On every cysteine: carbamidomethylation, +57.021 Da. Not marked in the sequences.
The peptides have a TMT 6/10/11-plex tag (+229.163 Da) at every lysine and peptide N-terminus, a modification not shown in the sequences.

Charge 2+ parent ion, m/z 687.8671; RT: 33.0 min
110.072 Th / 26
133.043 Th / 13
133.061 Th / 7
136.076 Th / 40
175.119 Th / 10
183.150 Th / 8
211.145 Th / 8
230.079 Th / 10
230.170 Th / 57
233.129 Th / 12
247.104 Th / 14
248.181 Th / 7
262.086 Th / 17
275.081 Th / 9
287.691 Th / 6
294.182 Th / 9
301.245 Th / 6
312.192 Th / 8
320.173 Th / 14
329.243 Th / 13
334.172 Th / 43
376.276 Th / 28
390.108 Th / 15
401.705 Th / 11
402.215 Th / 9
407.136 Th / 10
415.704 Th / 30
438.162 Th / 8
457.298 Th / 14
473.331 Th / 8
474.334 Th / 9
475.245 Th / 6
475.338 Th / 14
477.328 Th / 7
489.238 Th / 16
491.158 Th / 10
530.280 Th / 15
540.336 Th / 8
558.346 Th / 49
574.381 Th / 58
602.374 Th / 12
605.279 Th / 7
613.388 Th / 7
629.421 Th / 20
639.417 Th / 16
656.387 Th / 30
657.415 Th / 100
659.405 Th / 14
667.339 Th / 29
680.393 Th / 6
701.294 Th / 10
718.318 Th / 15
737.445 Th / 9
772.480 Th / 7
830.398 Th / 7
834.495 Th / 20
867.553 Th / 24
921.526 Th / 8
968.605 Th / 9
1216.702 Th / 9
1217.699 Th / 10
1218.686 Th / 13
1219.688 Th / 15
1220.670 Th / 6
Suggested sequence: VQTVPLTCNN
Match confidence: 99%
Modified residues: only the fixed ones | Theoretical neutral mass: 1373.7176 Da | Matched intensity: 40% | Backbone bonds with an ion: 8 of 9 | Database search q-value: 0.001 | Precursor neutral mass: 1373.720 Da
Identified fragments:
133.043 → imm(C(cam))
133.061 → y1
230.079 → y2-NH3
230.170 → cleaved tag
247.104 → y2
294.182 → int PLT-H2O
301.245 → a1
312.192 → int PLT
329.243 → b1
390.108 → y3-NH3
407.136 → y3
457.298 → b2
491.158 → y4-NH3
540.336 → b3-H2O
558.346 → b3
629.421 → a4
657.415 → b4
701.294 → y6-NH3
718.318 → y6
737.445 → b5-NH3
867.553 → b6
968.605 → b7

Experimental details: Organism of origin: Rattus norvegicus. Recorded for this sample: material: adenohypophysis; multiplexed conditions: negative control and GnRH (gonadorelin) treated. The protease used was trypsin. The peptide ions were fragmented by HCD; the mass spectrometer was Q Exactive HF.